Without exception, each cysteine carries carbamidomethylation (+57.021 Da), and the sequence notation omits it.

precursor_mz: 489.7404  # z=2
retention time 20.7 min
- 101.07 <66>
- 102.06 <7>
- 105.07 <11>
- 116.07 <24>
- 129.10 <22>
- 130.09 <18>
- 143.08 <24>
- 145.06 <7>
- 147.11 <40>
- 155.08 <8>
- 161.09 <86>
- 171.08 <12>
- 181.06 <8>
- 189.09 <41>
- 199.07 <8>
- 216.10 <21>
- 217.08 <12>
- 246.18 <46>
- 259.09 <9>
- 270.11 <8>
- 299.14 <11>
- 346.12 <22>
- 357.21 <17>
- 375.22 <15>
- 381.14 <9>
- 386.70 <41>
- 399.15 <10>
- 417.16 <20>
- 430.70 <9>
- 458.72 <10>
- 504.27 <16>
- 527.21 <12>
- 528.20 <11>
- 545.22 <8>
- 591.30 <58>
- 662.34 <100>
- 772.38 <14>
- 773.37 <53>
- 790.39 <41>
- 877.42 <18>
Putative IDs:
  TSQASEEVK, 99%
Modifications: none
Theoretical neutral mass: 977.4666 Da
Bond coverage: 8 of 8
Protein's organism: Mus musculus
Observed mass: 977.466 Da
Ion assignments:
* 101.07 = immonium Q
* 102.06 = immonium E
* 129.10 = y1-H2O+
* 130.09 = y1-NH3+
* 147.11 = y1+
* 161.09 = a2+
* 171.08 = b2-H2O+
* 189.09 = b2+
* 199.07 = SE-H2O internal
* 216.10 = SQ internal
* 217.08 = SE internal
* 246.18 = y2+
* 259.09 = EE internal
* 299.14 = b3-H2O+
* 346.12 = SEE internal
* 357.21 = y3-H2O+
* 375.22 = y3+
* 386.70 = y7-H2O++
* 417.16 = ASEE internal
* 430.70 = y8-NH3++
* 504.27 = y4+
* 591.30 = y5+
* 662.34 = y6+
* 772.38 = y7-H2O+
* 773.37 = y7-NH3+
* 790.39 = y7+
* 877.42 = y8+

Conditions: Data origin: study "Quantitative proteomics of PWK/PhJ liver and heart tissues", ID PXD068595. Source organism: Mus musculus. Study of the PWK/PhJ mouse as a model of diet-induced steatohepatitis with cardiac dysfunction. Male and female mice housed at thermoneutral or room temperature were fed chow or Western diet, and liver and heart tissues were profiled by label-free proteomics. Proteins were proteolysed with trypsin. The fragmentation method was HCD, and the measurements were made on Orbitrap Exploris 480.